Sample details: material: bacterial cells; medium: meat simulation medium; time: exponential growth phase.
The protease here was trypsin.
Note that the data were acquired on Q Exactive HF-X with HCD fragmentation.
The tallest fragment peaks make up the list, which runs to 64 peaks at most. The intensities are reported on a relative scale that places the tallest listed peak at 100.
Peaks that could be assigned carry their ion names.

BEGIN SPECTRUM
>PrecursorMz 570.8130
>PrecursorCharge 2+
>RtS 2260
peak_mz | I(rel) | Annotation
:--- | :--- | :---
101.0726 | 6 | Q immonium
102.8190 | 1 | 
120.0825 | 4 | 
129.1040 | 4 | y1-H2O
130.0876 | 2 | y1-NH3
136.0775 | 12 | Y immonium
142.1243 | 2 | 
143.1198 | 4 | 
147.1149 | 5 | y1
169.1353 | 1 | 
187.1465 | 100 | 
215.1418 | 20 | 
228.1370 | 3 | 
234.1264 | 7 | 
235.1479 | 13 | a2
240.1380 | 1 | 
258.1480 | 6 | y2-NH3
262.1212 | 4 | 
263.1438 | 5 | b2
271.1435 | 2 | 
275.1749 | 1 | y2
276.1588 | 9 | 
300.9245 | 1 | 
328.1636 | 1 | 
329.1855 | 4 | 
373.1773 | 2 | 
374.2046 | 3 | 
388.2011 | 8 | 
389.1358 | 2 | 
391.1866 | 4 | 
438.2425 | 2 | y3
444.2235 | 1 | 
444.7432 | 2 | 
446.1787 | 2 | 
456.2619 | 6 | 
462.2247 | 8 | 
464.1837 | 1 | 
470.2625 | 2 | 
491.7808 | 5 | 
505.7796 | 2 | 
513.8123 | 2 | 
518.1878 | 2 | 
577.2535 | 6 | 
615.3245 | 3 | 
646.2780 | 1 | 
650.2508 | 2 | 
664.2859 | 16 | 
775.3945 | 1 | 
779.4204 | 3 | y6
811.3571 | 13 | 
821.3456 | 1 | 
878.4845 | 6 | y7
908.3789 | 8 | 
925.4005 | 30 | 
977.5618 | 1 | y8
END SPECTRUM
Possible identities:
1) YVVNNIYQK, 99%
PTMs: none
Elemental formula: C53H81N13O15
Theoretical neutral mass: 1139.5975 Da
Error: +12.2 ppm
Explained intensity: 18%
From protein: isochorismate synthase (KII88_06265, A0AB35G0D2)
Position in protein: 244-252
Protein's organism: Leuconostoc gelidum
Looks chimeric with: TLNFSDADEK (2+, m/z 570.27): b2 215.1418, y2 276.1588, b3 329.1855, y3 391.1866, y4 462.2247, y5 577.2535, y6 664.2859, y7 811.3571, y8 925.4005